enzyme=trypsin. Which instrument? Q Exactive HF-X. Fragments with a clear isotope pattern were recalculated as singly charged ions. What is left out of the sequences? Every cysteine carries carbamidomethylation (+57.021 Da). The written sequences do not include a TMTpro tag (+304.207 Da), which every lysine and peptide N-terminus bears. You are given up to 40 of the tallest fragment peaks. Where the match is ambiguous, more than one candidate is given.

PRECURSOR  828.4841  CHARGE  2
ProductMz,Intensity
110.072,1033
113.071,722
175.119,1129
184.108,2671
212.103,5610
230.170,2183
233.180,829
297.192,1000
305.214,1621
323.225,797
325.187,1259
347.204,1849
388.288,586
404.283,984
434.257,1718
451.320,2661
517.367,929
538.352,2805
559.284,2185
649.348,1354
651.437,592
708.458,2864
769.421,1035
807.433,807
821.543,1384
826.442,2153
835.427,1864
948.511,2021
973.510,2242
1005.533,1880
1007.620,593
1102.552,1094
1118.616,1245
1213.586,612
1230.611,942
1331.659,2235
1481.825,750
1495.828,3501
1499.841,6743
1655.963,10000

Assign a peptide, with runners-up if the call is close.
EGGTWLGISK (prob. 99%)

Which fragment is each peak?
451.320 y1
538.352 y2
651.437 y3
708.458 y4
821.543 y5
1007.620 y6
434.257 b1
649.348 b4
835.427 b5
948.511 b6
1005.533 b7
1118.616 b8
807.433 a5
1655.963 prec
305.214 cleaved tag

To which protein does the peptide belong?
Transport and Golgi organization protein 2 homolog (TANGO2, A0A9F2NC98), residues 57 to 66.

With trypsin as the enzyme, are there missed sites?
No missed cleavages.

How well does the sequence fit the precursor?
-0.2 ppm, based on a calculated m/z of 828.4843.